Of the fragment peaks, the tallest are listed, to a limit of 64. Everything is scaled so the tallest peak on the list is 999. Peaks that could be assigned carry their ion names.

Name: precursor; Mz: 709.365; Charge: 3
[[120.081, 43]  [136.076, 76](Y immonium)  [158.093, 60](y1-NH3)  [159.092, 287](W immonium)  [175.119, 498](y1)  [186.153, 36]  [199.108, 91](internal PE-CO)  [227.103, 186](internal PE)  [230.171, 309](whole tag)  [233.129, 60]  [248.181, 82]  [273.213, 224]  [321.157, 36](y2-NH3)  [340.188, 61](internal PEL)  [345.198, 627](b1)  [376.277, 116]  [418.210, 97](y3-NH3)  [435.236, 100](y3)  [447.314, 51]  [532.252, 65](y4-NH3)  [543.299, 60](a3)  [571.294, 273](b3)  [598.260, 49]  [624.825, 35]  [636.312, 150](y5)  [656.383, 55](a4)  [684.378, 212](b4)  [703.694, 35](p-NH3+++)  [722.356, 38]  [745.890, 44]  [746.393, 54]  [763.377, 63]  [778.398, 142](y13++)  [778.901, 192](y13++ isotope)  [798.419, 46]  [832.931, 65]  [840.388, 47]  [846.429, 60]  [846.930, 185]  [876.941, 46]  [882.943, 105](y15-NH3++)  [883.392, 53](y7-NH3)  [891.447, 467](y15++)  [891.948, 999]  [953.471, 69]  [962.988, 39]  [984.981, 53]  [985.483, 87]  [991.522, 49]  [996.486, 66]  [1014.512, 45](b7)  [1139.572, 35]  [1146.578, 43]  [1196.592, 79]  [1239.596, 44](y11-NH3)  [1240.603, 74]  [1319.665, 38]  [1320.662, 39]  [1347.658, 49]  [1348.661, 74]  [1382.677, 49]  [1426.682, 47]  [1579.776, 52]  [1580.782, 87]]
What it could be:
- (tmt)-DPELWGSVLLESNPYR plus a sodium ion in place of a proton (+21.982 Da), site not determined - weak, 40%
Measured neutral mass: 2125.073 Da

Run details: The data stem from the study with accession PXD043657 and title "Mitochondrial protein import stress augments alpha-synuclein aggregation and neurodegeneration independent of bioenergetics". organism=Mus musculus. Recorded for this sample: material: spinal cord, Triton X-100 insoluble fraction; extract: 0.5% Triton X-100 insoluble fraction. Digest: trypsin. Run on Orbitrap Fusion Lumos.